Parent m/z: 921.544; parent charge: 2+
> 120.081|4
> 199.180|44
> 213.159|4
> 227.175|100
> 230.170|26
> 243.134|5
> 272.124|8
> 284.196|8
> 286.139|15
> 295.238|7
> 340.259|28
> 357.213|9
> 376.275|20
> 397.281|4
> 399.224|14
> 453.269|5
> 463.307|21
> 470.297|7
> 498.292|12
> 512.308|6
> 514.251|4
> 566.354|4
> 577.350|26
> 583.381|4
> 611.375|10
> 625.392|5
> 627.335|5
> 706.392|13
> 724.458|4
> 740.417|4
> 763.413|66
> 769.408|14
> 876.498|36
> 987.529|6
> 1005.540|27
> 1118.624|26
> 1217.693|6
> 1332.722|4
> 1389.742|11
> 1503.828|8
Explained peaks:
227.175 b2
763.413 y5
199.180 a2
876.498 y6
340.259 b3
1005.540 y7
230.170 intact tag
577.350 y3
1118.624 y8
463.307 y2
376.275 y1
286.139 internal-LGD
399.224 internal-ILGD
706.392 y4
1389.742 y11
284.196 internal-ILG
272.124 internal-GDV
987.529 y7-H2O
1217.693 y9
625.392 b6
243.134 internal-LE
213.159 internal-VL
397.281 internal-LILG
724.458 b7
1332.722 y10
Best match: ILILGDVLELGENSK[TMT6plex]
Assignment confidence: 99%
PTMs: a TMT 6/10/11-plex tag on K15; Chemical formula: C80[13C]4H145N18[15N]O26; Bonds covered: 13 of 14; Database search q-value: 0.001; Order not fixed by the main ion series: none

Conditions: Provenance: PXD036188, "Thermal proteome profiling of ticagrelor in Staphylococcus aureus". Organism: Staphylococcus aureus. The proteins had been digested by trypsin. The data come from Q Exactive.